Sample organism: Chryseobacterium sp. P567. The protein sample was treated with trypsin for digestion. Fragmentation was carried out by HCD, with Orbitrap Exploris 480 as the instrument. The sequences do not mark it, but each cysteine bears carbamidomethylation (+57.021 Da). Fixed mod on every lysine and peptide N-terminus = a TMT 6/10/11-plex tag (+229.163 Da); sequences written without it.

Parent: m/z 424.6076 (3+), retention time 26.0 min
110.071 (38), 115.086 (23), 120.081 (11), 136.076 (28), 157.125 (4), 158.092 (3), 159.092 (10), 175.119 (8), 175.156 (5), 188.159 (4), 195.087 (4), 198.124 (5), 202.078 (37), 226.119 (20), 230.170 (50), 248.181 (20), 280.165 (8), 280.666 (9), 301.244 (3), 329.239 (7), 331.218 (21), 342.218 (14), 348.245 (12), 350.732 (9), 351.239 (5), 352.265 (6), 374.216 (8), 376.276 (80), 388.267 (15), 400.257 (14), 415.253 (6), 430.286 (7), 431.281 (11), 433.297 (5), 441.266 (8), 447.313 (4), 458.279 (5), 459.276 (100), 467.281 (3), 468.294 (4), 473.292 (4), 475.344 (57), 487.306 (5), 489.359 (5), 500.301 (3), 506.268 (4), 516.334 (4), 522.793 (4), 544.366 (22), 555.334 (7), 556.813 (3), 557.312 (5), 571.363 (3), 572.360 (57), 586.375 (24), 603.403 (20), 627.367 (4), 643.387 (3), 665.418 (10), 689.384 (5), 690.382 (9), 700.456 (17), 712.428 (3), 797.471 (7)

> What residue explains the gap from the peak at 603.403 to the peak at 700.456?
Observed difference: 97.053. Matching residue: proline (P). Residue mass: 97.053.

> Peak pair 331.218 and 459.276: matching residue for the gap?
A difference of 128.058 is observed; it matches glutamine (Q), residue mass 128.059.

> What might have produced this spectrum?
TQLPQVK
Estimated probability: 0.98

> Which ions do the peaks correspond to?
198.12 PQ-CO internal
226.12 PQ internal
230.17 intact tag
331.22 b1
342.22 y4-NH3++
350.73 y4++
376.28 y1
431.28 a2
441.27 b2-H2O
459.28 b2
475.34 y2
544.37 a3
555.33 b3-NH3
572.36 b3
586.38 y3-NH3
603.40 y3
700.46 y4
797.47 b5